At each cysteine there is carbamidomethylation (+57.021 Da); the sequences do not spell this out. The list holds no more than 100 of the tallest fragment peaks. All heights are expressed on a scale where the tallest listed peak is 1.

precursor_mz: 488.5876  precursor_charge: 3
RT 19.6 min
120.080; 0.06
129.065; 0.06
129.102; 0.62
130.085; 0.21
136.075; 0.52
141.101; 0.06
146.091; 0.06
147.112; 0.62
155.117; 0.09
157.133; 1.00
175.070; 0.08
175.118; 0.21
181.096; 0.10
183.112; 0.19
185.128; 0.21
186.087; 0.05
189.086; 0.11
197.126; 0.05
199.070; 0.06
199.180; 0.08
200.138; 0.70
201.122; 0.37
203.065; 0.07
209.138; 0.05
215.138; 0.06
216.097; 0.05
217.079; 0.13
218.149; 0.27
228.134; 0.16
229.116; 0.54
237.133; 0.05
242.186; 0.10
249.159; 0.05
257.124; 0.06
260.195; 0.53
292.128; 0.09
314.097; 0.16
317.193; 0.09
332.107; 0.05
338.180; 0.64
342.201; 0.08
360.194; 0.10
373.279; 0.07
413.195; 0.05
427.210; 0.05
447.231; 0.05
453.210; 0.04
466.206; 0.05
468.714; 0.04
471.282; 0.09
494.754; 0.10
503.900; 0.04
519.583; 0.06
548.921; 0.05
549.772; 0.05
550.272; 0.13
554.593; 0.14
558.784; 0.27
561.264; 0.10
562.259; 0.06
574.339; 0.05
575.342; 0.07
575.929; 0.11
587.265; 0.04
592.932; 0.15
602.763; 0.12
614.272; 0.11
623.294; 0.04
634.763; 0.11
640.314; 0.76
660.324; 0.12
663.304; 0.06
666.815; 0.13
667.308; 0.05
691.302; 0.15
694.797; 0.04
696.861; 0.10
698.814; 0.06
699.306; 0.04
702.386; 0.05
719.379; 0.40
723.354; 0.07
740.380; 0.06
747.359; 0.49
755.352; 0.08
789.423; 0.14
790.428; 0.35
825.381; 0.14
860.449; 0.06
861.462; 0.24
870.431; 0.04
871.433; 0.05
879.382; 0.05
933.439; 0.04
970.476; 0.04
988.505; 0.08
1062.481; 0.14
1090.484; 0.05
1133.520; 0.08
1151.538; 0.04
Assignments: 129.102 (y1-H2O), 130.085 (y1-NH3), 136.075 (immonium Y), 147.112 (y1), 157.133 (a2), 185.128 (b2), 200.138 (y2-H2O), 201.122 (y2-NH3), 218.149 (y2), 427.210 (y10 3+), 550.272 (b9-H2O 2+), 558.784 (y9 2+), 640.314 (y10 2+), 696.861 (y11 2+), 860.449 (y7)
Putative peptide: ALYQQDRIEEAK (0.99)
Mods: none
Calculated mass: 1462.7416 Da
Error: -0.4 ppm
Bonds covered: 6 of 11
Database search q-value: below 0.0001
From protein: SWI/SNF-related matrix-associated actin-dependent regulator of chromatin subfamily A containing DEAD/H box 1 homolog (smrd-1, G5EDG2)
Protein positions: 603-614
Protein's organism: Caenorhabditis elegans
Observed mass: 1462.741 Da

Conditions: The sample was obtained from Caenorhabditis elegans. Experimental condition: material: embryos; treatment: heat stress (26 °C); extract: GFP-Trap immunoprecipitation. Digestion of the proteins employed trypsin. For these measurements the instrument was Orbitrap Exploris 480 and fragmentation was done by HCD.